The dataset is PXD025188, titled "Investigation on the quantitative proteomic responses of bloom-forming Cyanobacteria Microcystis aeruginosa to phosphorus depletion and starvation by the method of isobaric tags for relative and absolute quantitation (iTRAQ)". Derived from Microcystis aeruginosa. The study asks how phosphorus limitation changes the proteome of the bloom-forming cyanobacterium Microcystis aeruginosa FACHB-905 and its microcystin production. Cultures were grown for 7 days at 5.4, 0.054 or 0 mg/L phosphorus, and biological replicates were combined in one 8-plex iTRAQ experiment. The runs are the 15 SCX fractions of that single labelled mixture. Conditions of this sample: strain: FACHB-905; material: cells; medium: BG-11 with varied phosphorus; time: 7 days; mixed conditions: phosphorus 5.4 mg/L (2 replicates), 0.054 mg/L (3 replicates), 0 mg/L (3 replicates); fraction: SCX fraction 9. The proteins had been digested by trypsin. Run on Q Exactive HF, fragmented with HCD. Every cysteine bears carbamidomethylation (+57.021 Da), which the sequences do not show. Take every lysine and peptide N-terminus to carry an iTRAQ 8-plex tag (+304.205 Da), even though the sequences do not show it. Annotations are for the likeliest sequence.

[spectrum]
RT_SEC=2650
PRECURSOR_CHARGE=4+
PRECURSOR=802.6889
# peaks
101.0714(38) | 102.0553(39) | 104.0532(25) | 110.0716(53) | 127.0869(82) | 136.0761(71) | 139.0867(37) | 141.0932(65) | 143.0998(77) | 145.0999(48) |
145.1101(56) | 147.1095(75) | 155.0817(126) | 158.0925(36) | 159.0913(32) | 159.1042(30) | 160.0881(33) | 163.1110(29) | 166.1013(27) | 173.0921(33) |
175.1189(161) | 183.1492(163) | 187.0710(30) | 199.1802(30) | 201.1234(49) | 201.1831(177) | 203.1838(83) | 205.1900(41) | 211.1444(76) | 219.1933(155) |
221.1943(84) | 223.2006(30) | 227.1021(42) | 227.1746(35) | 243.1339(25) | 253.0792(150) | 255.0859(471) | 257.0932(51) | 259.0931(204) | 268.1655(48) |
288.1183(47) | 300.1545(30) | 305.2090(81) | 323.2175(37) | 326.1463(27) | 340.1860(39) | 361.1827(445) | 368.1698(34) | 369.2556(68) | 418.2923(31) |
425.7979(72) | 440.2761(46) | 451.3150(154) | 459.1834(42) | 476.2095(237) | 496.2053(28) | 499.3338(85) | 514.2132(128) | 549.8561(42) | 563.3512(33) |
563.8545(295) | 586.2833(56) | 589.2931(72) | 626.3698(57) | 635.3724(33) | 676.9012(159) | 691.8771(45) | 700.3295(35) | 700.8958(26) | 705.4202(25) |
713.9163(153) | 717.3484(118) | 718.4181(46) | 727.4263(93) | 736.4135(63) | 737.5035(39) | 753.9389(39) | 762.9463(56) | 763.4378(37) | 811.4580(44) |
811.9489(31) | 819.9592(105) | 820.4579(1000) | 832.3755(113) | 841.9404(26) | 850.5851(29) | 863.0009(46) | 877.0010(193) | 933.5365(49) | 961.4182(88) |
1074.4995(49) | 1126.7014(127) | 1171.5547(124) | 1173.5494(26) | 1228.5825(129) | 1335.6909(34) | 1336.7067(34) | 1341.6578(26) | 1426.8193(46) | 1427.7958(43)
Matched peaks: {"y1": 175.12, "y3": 361.18, "y4": 476.21, "y5": 589.29, "y6": 717.35, "y7": 832.38, "y8": 961.42, "y9": 1074.50, "y10": 1171.55, "y10²⁺": 586.28, "y11": 1228.58, "y12": 1341.66, "y15²⁺": 841.94, "b1": 737.50, "b1²⁺": 369.26, "b2": 850.59, "b2²⁺": 425.80, "b3²⁺": 499.33, "b4": 1126.70, "b4²⁺": 563.85, "b6²⁺": 676.90, "b7²⁺": 727.43, "b8²⁺": 762.95, "b9²⁺": 820.46, "b10²⁺": 877.00, "b11²⁺": 933.54, "y1-NH3": 158.09, "y4-NH3": 459.18, "y6-NH3": 700.33, "b7-H2O²⁺": 718.42, "b8-H2O²⁺": 753.94, "b9-H2O²⁺": 811.46, "b9-NH3²⁺": 811.95, "internal-GP-CO": 127.09, "internal-GP": 155.08, "internal-TA": 173.09, "internal-PL-CO": 183.15, "internal-AD": 187.07, "internal-LL-CO": 199.18, "internal-PL": 211.14, "internal-EP": 227.10, "internal-LL": 227.17, "internal-LE": 243.13, "internal-LGP": 268.17, "internal-TAD": 288.12, "internal-ADL": 300.15, "internal-PLE": 340.19, "internal-PETAD": 514.21, "imm Q": 101.07, "imm E": 102.06, "whole tag": 305.21}
Ranked matches: {"KIFEPETADLLLGPLEDQIN[Deamidated]GER with an M+1 precursor": "90%"}
Modified residues: deamidation on N20
Monoisotopic mass: 3205.7332 Da
Intensity explained: 61%
Bond coverage: 20 of 22
Protein's organism: Microcystis aeruginosa
Measured neutral mass: 3206.726 Da (M+1 peak)